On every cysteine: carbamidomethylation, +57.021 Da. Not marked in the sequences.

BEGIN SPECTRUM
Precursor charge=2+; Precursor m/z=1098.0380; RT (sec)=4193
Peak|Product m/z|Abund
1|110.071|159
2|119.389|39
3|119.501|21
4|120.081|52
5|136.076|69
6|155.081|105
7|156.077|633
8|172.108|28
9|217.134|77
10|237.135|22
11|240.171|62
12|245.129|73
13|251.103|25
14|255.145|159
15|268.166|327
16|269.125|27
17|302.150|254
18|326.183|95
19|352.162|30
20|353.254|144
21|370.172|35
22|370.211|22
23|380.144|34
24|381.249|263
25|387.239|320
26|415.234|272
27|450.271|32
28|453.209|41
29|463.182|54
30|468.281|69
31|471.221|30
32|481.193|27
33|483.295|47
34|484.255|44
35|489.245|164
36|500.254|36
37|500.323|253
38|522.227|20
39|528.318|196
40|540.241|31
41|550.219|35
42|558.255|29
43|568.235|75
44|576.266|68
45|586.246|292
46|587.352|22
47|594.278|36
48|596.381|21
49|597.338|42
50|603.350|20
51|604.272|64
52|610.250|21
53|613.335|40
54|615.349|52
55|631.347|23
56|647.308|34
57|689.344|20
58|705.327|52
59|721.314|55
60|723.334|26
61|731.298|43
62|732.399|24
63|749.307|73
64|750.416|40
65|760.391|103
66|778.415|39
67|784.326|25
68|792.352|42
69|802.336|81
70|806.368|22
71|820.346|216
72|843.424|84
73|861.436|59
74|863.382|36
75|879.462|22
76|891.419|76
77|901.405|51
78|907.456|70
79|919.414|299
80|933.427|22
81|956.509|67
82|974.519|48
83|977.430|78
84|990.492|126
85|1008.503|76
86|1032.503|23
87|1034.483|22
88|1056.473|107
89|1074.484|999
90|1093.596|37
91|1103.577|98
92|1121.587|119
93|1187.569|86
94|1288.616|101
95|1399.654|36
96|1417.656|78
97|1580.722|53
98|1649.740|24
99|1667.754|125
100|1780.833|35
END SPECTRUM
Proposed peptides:
#1 FPGLISYETLPGGGTTDYAVH	very high
Mods: none
Formula: C101H147N23O32
Precursor mass error: +1.5 ppm
Share of listed intensity explained: 70%
Bond coverage: 18 of 20
Marked peaks:
110.07 → immonium H
120.08 → immonium F
136.08 → immonium Y
155.08 → int. PG
156.08 → y1
217.13 → a2
237.14 → y2-H2O
245.13 → b2
251.10 → int. SY
255.15 → y2
268.17 → int. PGL
269.13 → int. PGGG
302.15 → b3
326.18 → y3
370.17 → int. PGGGT
380.14 → int. SYE
381.25 → int. PGLI
387.24 → a4
415.23 → b4
468.28 → int. PGLIS
471.22 → int. PGGGTT
481.19 → int. SYET
489.25 → y4
500.32 → a5
528.32 → b5
587.35 → a6
597.34 → b6-H2O
604.27 → y5
615.35 → b6
631.35 → int. PGLISY
705.33 → y6
750.42 → a7
778.42 → b7
806.37 → y7
863.38 → y8
879.46 → a8
907.46 → b8
977.43 → y10
990.49 → b9-H2O
1008.50 → b9
1056.47 → y11-H2O
1074.48 → y11
1093.60 → a10
1103.58 → b10-H2O
1121.59 → b10
1187.57 → y12
1288.62 → y13
1399.65 → y14-H2O
1417.66 → y14
1580.72 → y15
1649.74 → y16-H2O
1667.75 → y16
1780.83 → y17

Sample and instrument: Proteins were digested with trypsin. Data were collected with HCD fragmentation on Orbitrap Exploris 480.